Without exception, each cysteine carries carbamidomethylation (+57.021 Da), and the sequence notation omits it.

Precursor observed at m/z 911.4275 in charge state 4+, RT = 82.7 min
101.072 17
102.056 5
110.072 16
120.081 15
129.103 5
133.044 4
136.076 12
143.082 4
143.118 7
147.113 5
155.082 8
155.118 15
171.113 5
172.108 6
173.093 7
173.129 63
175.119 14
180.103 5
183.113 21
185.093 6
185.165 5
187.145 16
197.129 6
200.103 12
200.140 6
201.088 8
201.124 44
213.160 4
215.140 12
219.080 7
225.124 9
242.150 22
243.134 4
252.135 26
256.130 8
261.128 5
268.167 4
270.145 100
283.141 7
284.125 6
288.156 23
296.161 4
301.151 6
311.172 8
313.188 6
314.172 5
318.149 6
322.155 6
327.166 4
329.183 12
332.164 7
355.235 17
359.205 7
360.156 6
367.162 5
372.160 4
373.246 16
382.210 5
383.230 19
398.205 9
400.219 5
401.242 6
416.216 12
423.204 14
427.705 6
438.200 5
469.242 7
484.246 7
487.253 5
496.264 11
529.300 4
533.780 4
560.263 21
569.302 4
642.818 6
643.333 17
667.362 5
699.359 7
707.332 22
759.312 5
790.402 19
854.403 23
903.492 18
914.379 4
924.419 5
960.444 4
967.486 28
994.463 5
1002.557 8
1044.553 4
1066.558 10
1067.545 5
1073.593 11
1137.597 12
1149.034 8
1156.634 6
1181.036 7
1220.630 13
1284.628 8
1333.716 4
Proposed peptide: ISSIQATTAAGSGHPTSCCSAAEIM[Oxidation]AVLFFHTM[Oxidation]R
Estimated probability: 90%
Calculated mass: 3641.6735 Da | Bonds covered: 16 of 33 | Protein match: Transketolase (TKT, P29401) | Residues: 24-57 | Observed mass: 3641.681 Da | Order not shown by the fragments: I1-S2, A6-H14, P15-E23
Fragment matches: 175.119 -> y1 +R; 322.155 -> y2 +M[Oxidation]; 423.204 -> y3 +T; 560.263 -> y4 +H; 707.332 -> y5 +F; 854.403 -> y6 +F; 427.705 -> y6 2+; 967.486 -> y7 +L; 484.246 -> y7 2+; 1066.558 -> y8 +V; 533.780 -> y8 2+; 1137.597 -> y9 +A; 569.302 -> y9 2+; 1284.628 -> y10 +M[Oxidation]; 642.818 -> y10 2+; 699.359 -> y11 2+ +I; 1181.036 -> y20 2+; 201.124 -> b2 +IS; 288.156 -> b3 +S; 401.242 -> b4 +I; 529.300 -> b5 +Q; 359.205 -> y3-CH4SO; 496.264 -> y4-CH4SO; 643.333 -> y5-CH4SO; 903.492 -> y7-CH4SO; 1002.557 -> y8-CH4SO; 1073.593 -> y9-CH4SO; 1220.630 -> y10-CH4SO; 1333.716 -> y11-CH4SO; 667.362 -> y11-CH4SO 2+; 790.402 -> y13-H2O 2+; 1149.034 -> y20-CH4SO 2+; 183.113 -> b2-H2O; 270.145 -> b3-H2O; 383.230 -> b4-H2O; 173.129 -> a2; 373.246 -> a4; 143.082 -> AA internal; 143.118 -> AV-CO internal; 155.082 -> AT-H2O internal; 171.113 -> AV internal; 172.108 -> QA-CO internal; 173.093 -> AT internal; 185.165 -> VL-CO internal; 200.103 -> QA internal; 201.088 -> AE internal; 213.160 -> VL internal; 215.140 -> EI-CO internal; 219.080 -> M[Oxidation]A internal; 225.124 -> EI-H2O internal; 242.150 -> IQ internal; 243.134 -> EI internal; 261.128 -> IM[Oxidation] internal; 283.141 -> QAT-H2O internal; 296.161 -> AEI-H2O internal; 301.151 -> QAT internal; 311.172 -> SIQ-H2O internal; 313.188 -> IQA internal; 314.172 -> AEI internal; 318.149 -> M[Oxidation]AV internal; 329.183 -> SIQ internal; 332.164 -> IM[Oxidation]A internal; 400.219 -> SIQA internal; 416.216 -> SSIQ internal; 101.072 -> immonium Q; 102.056 -> immonium E; 110.072 -> immonium H; 120.081 -> immonium F; 133.044 -> immonium C(cam)

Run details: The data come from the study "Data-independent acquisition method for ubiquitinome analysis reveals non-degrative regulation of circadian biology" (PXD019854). The sample was obtained from Homo sapiens. The sample: strain: U2OS; material: cells; treatment: MG132 (proteasome inhibitor); dose: 10 µM; time: 4 h; medium: DMEM with 10% fetal bovine serum; extract: diGly (K-ε-GG) antibody enrichment; fraction: pool P2. Enzyme: trypsin. Fragmentation: HCD; instrument: Q Exactive.